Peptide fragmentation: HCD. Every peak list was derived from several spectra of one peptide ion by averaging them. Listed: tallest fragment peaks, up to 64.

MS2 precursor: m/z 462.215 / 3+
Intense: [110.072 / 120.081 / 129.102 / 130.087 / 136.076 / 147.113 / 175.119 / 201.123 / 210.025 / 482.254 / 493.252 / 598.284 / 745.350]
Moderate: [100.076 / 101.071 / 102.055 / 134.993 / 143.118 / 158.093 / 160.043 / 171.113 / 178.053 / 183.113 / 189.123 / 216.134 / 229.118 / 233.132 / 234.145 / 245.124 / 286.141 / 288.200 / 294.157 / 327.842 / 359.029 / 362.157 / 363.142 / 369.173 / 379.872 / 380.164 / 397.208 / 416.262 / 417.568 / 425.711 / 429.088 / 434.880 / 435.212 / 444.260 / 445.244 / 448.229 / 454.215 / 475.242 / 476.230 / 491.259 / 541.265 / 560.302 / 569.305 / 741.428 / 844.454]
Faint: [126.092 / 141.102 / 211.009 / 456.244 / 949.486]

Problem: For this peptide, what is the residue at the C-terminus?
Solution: It is lysine (K).

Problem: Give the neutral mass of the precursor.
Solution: The calculation (m/z − 1.00728) × 3 returns 1383.623 Da.

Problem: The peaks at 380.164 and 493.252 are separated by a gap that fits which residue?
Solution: Gap of 113.088 observed, consistent with residue mass 113.084 for leucine or isoleucine (L/I).

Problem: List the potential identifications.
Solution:
#1 QHNLM(+15.99)FGGSYSK	99%

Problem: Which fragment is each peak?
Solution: {"a1": 101.071, "immonium H": 110.072, "immonium F": 120.081, "y1-H2O": 129.102, "y1-NH3": 130.087, "immonium Y": 136.076, "y1": 147.113, "y2-H2O": 216.134, "y2": 234.145, "b3-H2O": 362.157, "b3-NH3": 363.142, "b3": 380.164, "y3": 397.208, "b4-H2O": 475.242, "b4-NH3": 476.230, "b4": 493.252, "y5": 541.265, "y6": 598.284, "y7": 745.350}

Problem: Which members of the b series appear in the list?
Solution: b3 and b4.

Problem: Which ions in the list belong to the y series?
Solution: y1, y2, y3, y5, y6 and y7.

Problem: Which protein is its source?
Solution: Hydroxamate siderophore receptor FhuE (fhuE, P16869), residues 396 to 407.

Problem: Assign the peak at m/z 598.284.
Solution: The m/z 598.284 peak is y6, meaning the last 6 residues (GGSYSK), charge 1+.